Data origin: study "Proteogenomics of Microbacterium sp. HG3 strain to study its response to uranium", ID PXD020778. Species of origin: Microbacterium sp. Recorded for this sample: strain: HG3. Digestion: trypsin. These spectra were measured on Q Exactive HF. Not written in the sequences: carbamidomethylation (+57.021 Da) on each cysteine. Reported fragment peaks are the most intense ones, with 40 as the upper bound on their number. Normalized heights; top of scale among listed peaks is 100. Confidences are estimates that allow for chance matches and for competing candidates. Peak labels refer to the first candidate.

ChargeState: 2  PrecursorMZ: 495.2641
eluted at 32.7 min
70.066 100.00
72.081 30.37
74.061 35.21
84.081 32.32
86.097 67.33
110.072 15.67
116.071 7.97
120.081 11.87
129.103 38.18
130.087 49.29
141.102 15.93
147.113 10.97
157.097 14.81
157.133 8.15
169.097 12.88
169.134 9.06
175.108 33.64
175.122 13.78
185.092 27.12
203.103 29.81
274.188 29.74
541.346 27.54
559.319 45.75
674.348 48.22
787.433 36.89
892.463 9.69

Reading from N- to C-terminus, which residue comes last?
Residue: arginine (R).

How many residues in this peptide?
The peptide has 9 residues.

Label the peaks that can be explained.
72.081 immonium V | 74.061 a1 | 86.097 immonium L/I | 129.103 int GV-CO | 157.097 int GV | 175.108 a2 | 175.122 y1 | 185.092 b2-H2O | 203.103 b2 | 274.188 y2 | 559.319 y5 | 674.348 y6 | 787.433 y7

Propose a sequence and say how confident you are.
1. TTLDGVEVR, probability 90%

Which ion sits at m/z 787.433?
m/z 787.433 is y7: the last 7 residues (LDGVEVR), charge 1+.